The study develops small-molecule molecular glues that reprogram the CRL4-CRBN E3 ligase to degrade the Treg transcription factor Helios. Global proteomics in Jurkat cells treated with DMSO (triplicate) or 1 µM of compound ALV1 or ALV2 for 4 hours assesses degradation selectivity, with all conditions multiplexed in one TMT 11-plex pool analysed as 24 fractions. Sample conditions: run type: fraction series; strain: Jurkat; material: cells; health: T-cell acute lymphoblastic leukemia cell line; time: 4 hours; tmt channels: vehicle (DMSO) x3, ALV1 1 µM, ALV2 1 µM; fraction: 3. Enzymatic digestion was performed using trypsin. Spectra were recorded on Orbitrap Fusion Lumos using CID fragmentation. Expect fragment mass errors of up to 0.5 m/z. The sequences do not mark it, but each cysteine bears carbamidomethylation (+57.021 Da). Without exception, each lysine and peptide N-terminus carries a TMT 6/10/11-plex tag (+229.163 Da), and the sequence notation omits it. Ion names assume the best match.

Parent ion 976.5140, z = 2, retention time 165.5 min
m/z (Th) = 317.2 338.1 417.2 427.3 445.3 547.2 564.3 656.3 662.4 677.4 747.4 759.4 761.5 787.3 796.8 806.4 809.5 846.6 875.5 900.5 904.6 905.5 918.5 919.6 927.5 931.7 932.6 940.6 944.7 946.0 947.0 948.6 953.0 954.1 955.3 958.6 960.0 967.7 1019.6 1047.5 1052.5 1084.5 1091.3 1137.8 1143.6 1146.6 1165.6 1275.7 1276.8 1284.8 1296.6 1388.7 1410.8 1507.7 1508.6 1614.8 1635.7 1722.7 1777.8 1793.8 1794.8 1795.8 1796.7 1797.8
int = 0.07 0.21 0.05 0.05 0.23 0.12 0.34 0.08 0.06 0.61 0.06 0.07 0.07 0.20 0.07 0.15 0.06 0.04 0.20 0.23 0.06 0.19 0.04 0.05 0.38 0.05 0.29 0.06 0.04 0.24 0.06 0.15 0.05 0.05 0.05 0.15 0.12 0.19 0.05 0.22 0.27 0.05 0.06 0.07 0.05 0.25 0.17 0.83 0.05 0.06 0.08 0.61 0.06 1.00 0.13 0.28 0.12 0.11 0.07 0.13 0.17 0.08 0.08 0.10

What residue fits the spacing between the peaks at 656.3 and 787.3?
Spacing 131.0 -> methionine (M), residue mass 131.0.

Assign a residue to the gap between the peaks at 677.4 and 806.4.
The gap amounts to 129.0; the matching residue is glutamate (E) at residue mass 129.0.

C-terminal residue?
Arginine, R.

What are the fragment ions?
317.2: b1+, 338.1: y2+, 417.2: a2+, 427.3: b2-H2O+, 445.3: b2+, 547.2: y4-NH3+, 564.3: y4+, 656.3: b4+, 677.4: y5+, 759.4: a5+, 787.3: b5+, 806.4: y6+, 809.5: y13-H2O++, 900.5: b6+, 905.5: y7+, 967.7: prec-H2O++, 1019.6: a7+, 1047.5: b7+, 1052.5: y8+, 1146.6: b8+, 1165.6: y9+, 1275.7: b9+, 1276.8: b9+ isotope, 1296.6: y10+, 1388.7: b10+, 1410.8: y11+, 1507.7: y12+, 1508.6: y12+ isotope, 1614.8: b12+, 1635.7: y13+, 1777.8: b13+

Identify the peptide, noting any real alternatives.
SQPNMLFVEIPEYR
Assignment confidence: 99%

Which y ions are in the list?
y2, y4, y5, y6, y7, y8, y9, y10, y11, y12 and y13.

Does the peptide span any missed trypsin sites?
No missed cleavages.